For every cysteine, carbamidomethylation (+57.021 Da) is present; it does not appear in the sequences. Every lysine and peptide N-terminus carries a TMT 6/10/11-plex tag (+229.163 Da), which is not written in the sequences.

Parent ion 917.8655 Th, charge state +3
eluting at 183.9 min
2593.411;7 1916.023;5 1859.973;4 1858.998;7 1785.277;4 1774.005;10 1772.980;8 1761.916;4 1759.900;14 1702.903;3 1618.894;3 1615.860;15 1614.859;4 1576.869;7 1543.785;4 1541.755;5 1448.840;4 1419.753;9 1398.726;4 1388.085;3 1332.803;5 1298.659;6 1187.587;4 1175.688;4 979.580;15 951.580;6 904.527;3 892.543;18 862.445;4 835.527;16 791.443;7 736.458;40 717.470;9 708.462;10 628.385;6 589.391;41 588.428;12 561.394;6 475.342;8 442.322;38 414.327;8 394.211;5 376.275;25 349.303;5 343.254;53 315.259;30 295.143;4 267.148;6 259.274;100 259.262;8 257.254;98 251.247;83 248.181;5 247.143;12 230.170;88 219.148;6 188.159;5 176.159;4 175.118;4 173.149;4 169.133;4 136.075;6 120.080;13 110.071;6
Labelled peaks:
120.08  imm(F)
230.17  intact tag
315.26  a1
343.25  b1
376.28  y1
394.21  internal VFF
414.33  a2
442.32  b2
475.34  y2
561.39  a3
588.43  y3
589.39  b3
708.46  a4
717.47  y4
736.46  b4
835.53  b5
892.54  b6
951.58  a7
979.58  b7
1175.69  b9
1332.80  y7
1419.75  b11
1576.87  y9
1772.98  y11
Peptide candidates:
#1 IVFFVGSPVEDEEKELVK, probability 0.99
Mods: only the fixed ones | Chemical formula: C120[13C]12H210N23[15N]3O36 | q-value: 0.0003 | Source protein: 26S proteasome non-ATPase regulatory subunit 4 (MGAL_10B053420, A0A8B6FUD2) | Location: 108-125 | Organism: Mytilus galloprovincialis | Measured neutral mass: 2750.575 Da | Order not shown by the fragments: P8-V9, E10-D11, E12-K14

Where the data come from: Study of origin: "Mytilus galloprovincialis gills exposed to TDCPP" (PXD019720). This one is from Mytilus galloprovincialis. Experimental condition: run type: fraction series; material: gills; mixed conditions: control, solvent control (acetone) and TDCPP 10 µg/L at 7 and 28 days; extract: high pH reversed-phase peptide fraction; fraction: fraction 6. Proteolytic enzyme: trypsin. Data acquired on LTQ Orbitrap Elite.